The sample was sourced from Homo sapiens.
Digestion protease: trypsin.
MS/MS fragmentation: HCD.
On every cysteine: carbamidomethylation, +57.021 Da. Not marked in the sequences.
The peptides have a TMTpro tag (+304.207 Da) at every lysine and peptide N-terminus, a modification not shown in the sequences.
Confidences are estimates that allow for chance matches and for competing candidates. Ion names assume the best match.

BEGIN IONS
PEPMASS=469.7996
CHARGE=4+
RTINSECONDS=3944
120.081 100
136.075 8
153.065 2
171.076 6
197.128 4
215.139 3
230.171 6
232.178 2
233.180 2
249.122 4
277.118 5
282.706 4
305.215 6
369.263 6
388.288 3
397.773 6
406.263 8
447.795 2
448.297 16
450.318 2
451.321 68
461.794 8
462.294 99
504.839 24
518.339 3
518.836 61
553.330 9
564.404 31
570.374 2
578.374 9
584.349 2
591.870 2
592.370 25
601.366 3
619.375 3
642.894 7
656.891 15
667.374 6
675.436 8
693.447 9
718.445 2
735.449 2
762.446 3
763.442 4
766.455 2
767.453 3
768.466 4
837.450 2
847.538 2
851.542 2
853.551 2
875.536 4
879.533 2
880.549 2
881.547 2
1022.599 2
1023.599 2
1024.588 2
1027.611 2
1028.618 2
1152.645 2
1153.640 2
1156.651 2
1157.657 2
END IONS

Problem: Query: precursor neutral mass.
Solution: Result 1875.169 Da; calc: (m/z − 1.00728) × 4.

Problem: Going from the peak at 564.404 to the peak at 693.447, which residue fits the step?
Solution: The step is 129.043; glutamate (E) has residue mass 129.043 and matches it.

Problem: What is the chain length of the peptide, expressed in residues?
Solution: Peptide length = 8 residues.

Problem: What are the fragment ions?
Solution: y1 +K 451.321 | y2 +L 564.404 | y2++ 282.706 | y3 +E 693.447 | b1++ +K 369.263 | b2++ +G 397.773 | b3++ +E 462.294 | b4++ +I 518.836 | b5++ +F 592.370 | b6++ +E 656.891 | y3-H2O 675.436 | int FE-CO 249.122 | int FE 277.118 | imm. F 120.081 | whole tag 305.215

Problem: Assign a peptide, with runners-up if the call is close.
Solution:
  KGEIFELK | very strong

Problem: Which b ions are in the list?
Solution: b1, b2, b3, b4, b5 and b6.

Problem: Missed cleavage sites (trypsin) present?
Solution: missed=1; after K1.

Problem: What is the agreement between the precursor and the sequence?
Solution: Error in ppm: +2.2 (calculated m/z 469.7986).

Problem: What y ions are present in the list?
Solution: y1, y2 and y3.